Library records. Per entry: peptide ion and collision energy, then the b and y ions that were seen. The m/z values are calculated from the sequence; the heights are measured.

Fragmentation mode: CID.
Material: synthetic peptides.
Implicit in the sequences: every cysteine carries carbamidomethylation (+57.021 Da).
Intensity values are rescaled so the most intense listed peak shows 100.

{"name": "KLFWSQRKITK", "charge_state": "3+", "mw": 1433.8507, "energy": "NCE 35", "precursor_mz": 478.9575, "peakList": [[242.1863, 1, "b2+"], [248.1605, 1, "y2+"], [430.7693, 3, "y7++"], [523.8089, 3, "y8++"], [537.8140, 1, "b8++"], [594.3560, 2, "b9++"], [597.3431, 43, "y9++"], [645.4406, 70, "y5+"], [653.8851, 100, "y10++"], [946.5258, 1, "b7+"]]}

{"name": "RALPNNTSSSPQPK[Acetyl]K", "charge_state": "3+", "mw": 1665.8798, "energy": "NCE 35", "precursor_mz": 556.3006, "peakList": [[320.1949, 16, "y5++"], [333.6877, 3, "b6++"], [341.2296, 8, "b3+"], [363.7109, 6, "y6++"], [384.2116, 38, "b7++"], [407.2269, 8, "y7++"], [414.2711, 36, "y3+"], [427.7276, 13, "b8++"], [450.7429, 8, "y8++"], [471.2436, 5, "b9++"], [501.2667, 2, "y9++"], [514.7596, 13, "b10++"], [542.3297, 1, "y4+"], [627.3153, 25, "b12++"], [639.3824, 44, "y5+"], [663.8361, 3, "y12++"], [666.3682, 5, "b6+"], [726.4145, 11, "y6+"], [760.8944, 100, "b14++"], [767.4158, 6, "b7+"], [813.4465, 20, "y7+"], [854.4479, 5, "b8+"], [900.4785, 17, "y8+"], [941.4799, 3, "b9+"], [1028.5120, 5, "b10+"]]}

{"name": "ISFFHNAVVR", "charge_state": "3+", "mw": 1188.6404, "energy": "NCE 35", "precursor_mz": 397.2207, "peakList": [[201.1234, 12, "b2+"], [274.1874, 1, "y2+"], [348.1918, 5, "b3+"], [373.2558, 3, "y3+"], [421.7352, 10, "y7++"], [444.2929, 1, "y4+"], [495.2602, 100, "b4+"], [538.7855, 91, "y9++"], [558.3358, 2, "y5+"]]}

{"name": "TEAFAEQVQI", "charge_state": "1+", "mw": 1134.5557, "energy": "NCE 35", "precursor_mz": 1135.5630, "peakList": [[487.2875, 4, "y4+"], [520.2402, 2, "b5+"], [616.3301, 2, "y5+"], [649.2828, 5, "b6+"], [687.3672, 2, "y6+"], [777.3414, 18, "b7+"], [834.4356, 4, "y7+"], [876.4098, 100, "b8+"], [905.4727, 8, "y8+"], [1004.4683, 40, "b9+"]]}

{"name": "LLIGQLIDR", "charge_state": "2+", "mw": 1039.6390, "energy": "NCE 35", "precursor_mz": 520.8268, "peakList": [[175.1190, 3, "y1+"], [227.1754, 35, "b2+"], [290.1459, 8, "y2+"], [322.6899, 2, "y5++"], [340.2595, 8, "b3+"], [397.2809, 3, "b4+"], [403.2299, 14, "y3+"], [407.7427, 50, "y7++"], [464.2847, 11, "y8++"], [516.3140, 4, "y4+"], [638.4236, 7, "b6+"], [644.3726, 9, "y5+"], [701.3940, 65, "y6+"], [751.5076, 5, "b7+"], [814.4781, 100, "y7+"], [866.5346, 4, "b8+"], [927.5622, 2, "y8+"]]}

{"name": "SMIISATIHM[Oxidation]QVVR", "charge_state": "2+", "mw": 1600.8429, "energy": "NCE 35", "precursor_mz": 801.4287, "peakList": [[274.1874, 6, "y2+"], [332.1638, 19, "b3+"], [373.2558, 8, "y3+"], [445.2479, 11, "b4+"], [500.2738, 6, "y8++"], [501.3144, 14, "y4+"], [532.2800, 6, "b5+"], [579.3084, 25, "y10++"], [603.3171, 19, "b6+"], [635.8505, 42, "y11++"], [648.3497, 31, "y5+"], [664.8387, 8, "b12++"], [692.3925, 25, "y12++"], [704.3647, 11, "b7+"], [757.9127, 3, "y13++"], [785.4087, 100, "y6+"], [898.4927, 33, "y7+"], [954.5077, 22, "b9+"], [999.5404, 56, "y8+"], [1070.5775, 33, "y9+"], [1101.5431, 14, "b10+"], [1157.6095, 69, "y10+"], [1229.6017, 8, "b11+"], [1270.6936, 14, "y11+"], [1328.6702, 11, "b12+"], [1427.7385, 17, "b13+"]]}

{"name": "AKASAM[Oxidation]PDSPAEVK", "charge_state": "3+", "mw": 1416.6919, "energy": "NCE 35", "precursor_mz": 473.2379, "peakList": [[200.1394, 6, "b2+"], [246.1812, 9, "y2+"], [272.1605, 10, "y5++"], [288.6441, 100, "b6++"], [315.6765, 6, "y6++"], [358.2085, 4, "b4+"], [375.2238, 4, "y3+"], [394.6840, 36, "b8++"], [421.7163, 73, "y8++"], [429.2456, 20, "b5+"], [438.2000, 25, "b9++"], [446.2609, 13, "y4+"], [486.7264, 5, "b10++"], [495.2340, 8, "y9++"], [522.2449, 2, "b11++"], [530.7526, 2, "y10++"], [543.3137, 19, "y5+"], [574.2686, 2, "y11++"], [576.2810, 59, "b6+"], [586.7662, 9, "b12++"], [609.7872, 20, "y12++"], [630.3457, 35, "y6+"], [636.3005, 7, "b13++"], [745.3727, 2, "y7+"], [788.3607, 2, "b8+"], [842.4254, 57, "y8+"], [875.3928, 3, "b9+"]]}

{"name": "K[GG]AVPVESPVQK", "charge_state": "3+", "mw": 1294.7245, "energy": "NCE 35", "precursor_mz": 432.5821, "peakList": [[147.1128, 4, "y1+"], [157.5948, 2, "b2++"], [207.1290, 1, "b3++"], [236.1499, 10, "y4++"], [255.6554, 10, "b4++"], [275.1714, 4, "y2+"], [279.6659, 21, "y5++"], [305.1896, 14, "b5++"], [314.1823, 5, "b2+"], [344.1872, 16, "y6++"], [369.7109, 49, "b6++"], [374.2398, 6, "y3+"], [393.7214, 11, "y7++"], [413.2507, 100, "b3+"], [442.2478, 9, "y8++"], [461.7533, 3, "b8++"], [471.2926, 21, "y4+"], [491.7820, 3, "y9++"], [510.3035, 24, "b4+"], [511.2875, 10, "b9++"], [527.3006, 6, "y10++"], [558.3246, 41, "y5+"], [575.3168, 11, "b10++"], [609.3719, 36, "b5+"], [687.3672, 19, "y6+"], [738.4145, 9, "b6+"], [825.4465, 2, "b7+"]]}

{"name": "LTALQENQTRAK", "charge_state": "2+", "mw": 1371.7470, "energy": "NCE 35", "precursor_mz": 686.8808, "peakList": [[215.1390, 2, "b2+"], [218.1499, 3, "y2+"], [286.1761, 8, "b3+"], [374.2510, 12, "y3+"], [399.2602, 8, "b4+"], [423.7250, 2, "y7++"], [475.2987, 24, "y4+"], [487.7543, 14, "y8++"], [527.3188, 10, "b5+"], [544.2964, 44, "y9++"], [578.3094, 8, "b10++"], [579.8149, 100, "y10++"], [603.3573, 10, "y5+"], [613.8280, 7, "b11++"], [630.3387, 49, "y11++"], [656.3614, 24, "b6+"], [717.4002, 51, "y6+"], [770.4043, 3, "b7+"], [846.4428, 63, "y7+"], [898.4629, 5, "b8+"], [974.5014, 76, "y8+"], [999.5106, 3, "b9+"], [1087.5854, 15, "y9+"], [1155.6117, 20, "b10+"], [1158.6226, 14, "y10+"], [1226.6488, 15, "b11+"]]}